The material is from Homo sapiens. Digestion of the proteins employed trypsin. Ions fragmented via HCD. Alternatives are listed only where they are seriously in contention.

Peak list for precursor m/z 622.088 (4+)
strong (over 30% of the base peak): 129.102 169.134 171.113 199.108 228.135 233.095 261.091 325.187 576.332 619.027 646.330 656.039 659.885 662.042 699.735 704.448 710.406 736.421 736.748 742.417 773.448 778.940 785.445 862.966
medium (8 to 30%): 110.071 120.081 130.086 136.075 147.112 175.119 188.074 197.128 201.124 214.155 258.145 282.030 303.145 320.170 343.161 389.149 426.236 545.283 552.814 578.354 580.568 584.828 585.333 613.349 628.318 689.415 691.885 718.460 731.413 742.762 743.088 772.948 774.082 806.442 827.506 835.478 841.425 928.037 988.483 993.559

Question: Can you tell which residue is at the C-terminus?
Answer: The residue is arginine (R).

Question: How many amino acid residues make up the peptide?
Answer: Length: 21 residues.

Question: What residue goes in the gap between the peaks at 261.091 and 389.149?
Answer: The step is 128.058; glutamine (Q) has residue mass 128.059 and matches it.

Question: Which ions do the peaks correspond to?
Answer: 110.07 (imm H) | 120.08 (imm F) | 136.08 (imm Y) | 175.12 (y1) | 233.10 (a2) | 261.09 (b2) | 389.15 (b3) | 578.35 (y10 2+) | 619.03 (y16 3+) | 659.89 (y11 2+) | 662.04 (y17 3+) | 699.74 (y18 3+) | 710.41 (y12 2+) | 742.42 (y19 3+) | 778.94 (y13 2+) | 785.45 (y20 3+) | 835.48 (y14 2+) | 928.04 (y16 2+)

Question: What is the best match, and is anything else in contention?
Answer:
1) MEQLEGKLHTYSLFGLPRLPR | 0.99